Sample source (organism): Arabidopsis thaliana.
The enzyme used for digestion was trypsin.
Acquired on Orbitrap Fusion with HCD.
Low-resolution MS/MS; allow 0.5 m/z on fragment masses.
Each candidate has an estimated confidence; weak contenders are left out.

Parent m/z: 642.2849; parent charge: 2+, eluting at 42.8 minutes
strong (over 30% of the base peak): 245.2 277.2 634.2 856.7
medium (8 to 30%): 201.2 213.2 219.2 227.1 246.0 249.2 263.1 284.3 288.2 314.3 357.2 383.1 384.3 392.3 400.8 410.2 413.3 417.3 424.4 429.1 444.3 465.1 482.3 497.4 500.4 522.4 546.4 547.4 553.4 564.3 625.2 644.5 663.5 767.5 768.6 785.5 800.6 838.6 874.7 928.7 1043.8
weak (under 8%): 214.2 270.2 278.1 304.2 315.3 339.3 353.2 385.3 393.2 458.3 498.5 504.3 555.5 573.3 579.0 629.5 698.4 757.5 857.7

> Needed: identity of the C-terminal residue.
Residue: aspartate (D).

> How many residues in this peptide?
The peptide has 12 residues.

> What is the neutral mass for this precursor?
1282.555 Da, i.e. (m/z − 1.00728) × 2.

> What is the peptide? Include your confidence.
  VLAESESSAFED (prob. 0.99)

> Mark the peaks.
{"213.2": "b2", "245.2": "y2-H2O", "263.1": "y2", "284.3": "b3", "410.2": "y3", "413.3": "b4", "482.3": "b5-H2O", "500.4": "b5", "629.5": "b6", "634.2": "precursor-NH3²⁺", "698.4": "b7-H2O", "785.5": "b8-H2O"}

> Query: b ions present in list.
b2, b3, b4, b5 and b6.